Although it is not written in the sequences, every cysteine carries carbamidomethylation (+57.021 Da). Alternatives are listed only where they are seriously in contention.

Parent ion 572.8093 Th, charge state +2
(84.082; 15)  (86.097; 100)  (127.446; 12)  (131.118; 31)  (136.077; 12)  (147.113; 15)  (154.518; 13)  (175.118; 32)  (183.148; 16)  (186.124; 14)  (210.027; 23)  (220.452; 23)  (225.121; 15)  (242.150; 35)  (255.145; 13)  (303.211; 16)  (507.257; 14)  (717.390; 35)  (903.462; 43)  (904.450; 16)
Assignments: 175.118 y1, 303.211 y2, 717.390 y6, 903.462 y7, 242.150 b2, 507.257 y8-H2O++, 225.121 b2-NH3, 84.082 immonium K-NH3, 86.097 immonium L/I
ID: IQWAVDEKR
Confidence in the match: high
Molecular formula: C51H81N15O15
Mass error: +0.3 ppm
Explained intensity: 62%
Backbone bonds with an ion: 4 of 8
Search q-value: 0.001
From protein: DEAD-box ATP-dependent RNA helicase CshB (cshB, A0A0H2UPE7)
Location: 416-424
Residues whose order the peaks leave open: I1-Q2, A4-E7

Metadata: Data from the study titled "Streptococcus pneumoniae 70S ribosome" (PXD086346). The material is from Streptococcus pneumoniae TIGR4. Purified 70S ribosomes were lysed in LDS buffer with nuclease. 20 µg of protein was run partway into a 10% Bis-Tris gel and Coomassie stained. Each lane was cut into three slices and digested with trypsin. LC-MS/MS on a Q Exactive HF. The sample: strain: TIGR4; material: purified 70S ribosome; extract: in-gel trypsin digest, three gel slices. Proteolysis: trypsin. The mass spectrometer used for acquisition was Q Exactive HF.